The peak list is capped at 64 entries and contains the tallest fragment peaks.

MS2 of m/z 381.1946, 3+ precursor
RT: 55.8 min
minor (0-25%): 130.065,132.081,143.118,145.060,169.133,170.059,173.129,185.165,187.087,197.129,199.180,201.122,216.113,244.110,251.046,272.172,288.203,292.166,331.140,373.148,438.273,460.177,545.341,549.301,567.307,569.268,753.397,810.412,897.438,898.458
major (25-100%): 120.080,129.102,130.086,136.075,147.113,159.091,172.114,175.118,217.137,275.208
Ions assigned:
y1 147.11
y2 275.21
y3 438.27
y4 567.31
y5 753.40
y6 810.41
y7 897.44
y1-H2O 129.10
y1-NH3 130.09
y4-H2O 549.30
a2 217.14
int SG 145.06
int LS-CO 173.13
int LS 201.12
int GW-CO 216.11
int GW 244.11
int YK 292.17
int SGW 331.14
int GWE 373.15
Y immonium 136.08
W immonium 159.09
Top candidate: MLSGWEYKK
Probability: 99%
PTMs: none | Formula: C53H80N12O14S | Theoretical neutral mass: 1140.5638 Da | Intensity explained: 66% | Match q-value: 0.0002 | Organism: Rattus norvegicus

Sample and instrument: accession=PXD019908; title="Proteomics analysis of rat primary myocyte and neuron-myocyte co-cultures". The sample under study is from Rattus norvegicus. The study asks how sympathetic neurons affect cardiomyocyte network dynamics and conduction, using neonatal rat cardiomyocyte monocultures and sympathetic stellate neuron–cardiomyocyte co-cultures. Label-free proteomics compared co-cultures with myocyte monocultures. Only the co-culture runs are in this set. Protease for the digest: trypsin. Spectrometer: Q Exactive.